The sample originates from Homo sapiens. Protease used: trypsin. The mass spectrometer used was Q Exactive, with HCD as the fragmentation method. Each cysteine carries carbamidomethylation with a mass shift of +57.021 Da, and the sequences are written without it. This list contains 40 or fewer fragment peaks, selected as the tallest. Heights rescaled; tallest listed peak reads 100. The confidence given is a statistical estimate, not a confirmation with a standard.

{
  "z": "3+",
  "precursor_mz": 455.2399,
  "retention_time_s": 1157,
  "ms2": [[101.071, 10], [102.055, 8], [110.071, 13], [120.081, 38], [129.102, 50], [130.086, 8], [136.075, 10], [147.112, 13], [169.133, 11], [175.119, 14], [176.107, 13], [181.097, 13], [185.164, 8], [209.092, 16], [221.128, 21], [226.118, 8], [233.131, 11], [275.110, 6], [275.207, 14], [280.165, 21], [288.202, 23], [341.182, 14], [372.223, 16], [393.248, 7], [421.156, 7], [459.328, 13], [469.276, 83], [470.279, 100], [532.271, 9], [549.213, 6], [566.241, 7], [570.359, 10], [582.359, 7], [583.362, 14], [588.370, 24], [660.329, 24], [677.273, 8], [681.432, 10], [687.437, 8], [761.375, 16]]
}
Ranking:
- M[Oxidation]ICQQVEAIKK [almost certain]
PTMs: oxidation on M1; Calculated monoisotopic mass: 1362.6999 Da; Precursor error: -1.5 ppm; Backbone bonds with an ion: 7 of 10; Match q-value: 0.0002; Precursor neutral mass: 1362.698 Da; Residues whose order the peaks leave open: M1-C3, A8-I9
Matched peaks:
imm Q	101.071
imm E	102.055
y1-H2O	129.102
y1-NH3	130.086
y1	147.112
a2	233.131
y2	275.207
b3	421.156
y4	459.328
b4	549.213
y5-H2O	570.359
y5	588.370
b5	677.273
y6	687.437